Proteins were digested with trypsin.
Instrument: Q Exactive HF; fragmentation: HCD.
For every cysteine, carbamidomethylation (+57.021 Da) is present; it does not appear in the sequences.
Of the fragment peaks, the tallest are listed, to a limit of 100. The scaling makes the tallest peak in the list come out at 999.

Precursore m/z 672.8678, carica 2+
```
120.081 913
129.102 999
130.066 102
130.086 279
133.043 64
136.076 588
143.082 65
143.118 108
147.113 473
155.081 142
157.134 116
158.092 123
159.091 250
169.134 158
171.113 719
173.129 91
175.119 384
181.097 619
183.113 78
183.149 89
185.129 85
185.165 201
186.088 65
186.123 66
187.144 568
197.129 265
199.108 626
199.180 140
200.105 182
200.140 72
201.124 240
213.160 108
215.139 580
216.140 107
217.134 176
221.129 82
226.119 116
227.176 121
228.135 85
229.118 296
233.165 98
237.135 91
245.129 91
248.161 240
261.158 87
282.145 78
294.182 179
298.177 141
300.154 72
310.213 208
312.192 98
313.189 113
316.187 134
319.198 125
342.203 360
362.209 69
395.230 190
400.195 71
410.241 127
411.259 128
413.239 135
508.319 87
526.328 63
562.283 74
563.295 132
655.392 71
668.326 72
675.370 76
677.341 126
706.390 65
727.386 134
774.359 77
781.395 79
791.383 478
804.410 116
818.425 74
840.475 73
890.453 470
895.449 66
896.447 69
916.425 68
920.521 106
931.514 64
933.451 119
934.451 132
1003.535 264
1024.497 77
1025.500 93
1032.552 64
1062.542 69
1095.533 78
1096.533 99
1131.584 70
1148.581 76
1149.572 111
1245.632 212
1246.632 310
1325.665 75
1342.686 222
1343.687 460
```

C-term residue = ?
R (arginine).

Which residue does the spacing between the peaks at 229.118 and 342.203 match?
Observed difference: 113.085. Matching residue: leucine or isoleucine (L/I). Residue mass: 113.084.

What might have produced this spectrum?
LDILVNNSGMIR [near certain]

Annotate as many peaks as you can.
y1 +R 175.12
y5 563.30
y6 +N 677.34
y7 +N 791.38
y8 +V 890.45
y9 +L 1003.54
b2 +LD 229.12
b3 +I 342.20
y1-NH3 158.09
y7-NH3 774.36
a2 201.12

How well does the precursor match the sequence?
theoretical_mz=672.8688; error=-1.5 ppm.

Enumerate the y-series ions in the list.
y1, y5, y6, y7, y8 and y9.

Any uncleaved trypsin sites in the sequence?
Missed sites: 0.

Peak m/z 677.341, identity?
The annotation at m/z 677.341 is y6, which stands for the last 6 residues (NSGMIR), charge 1+.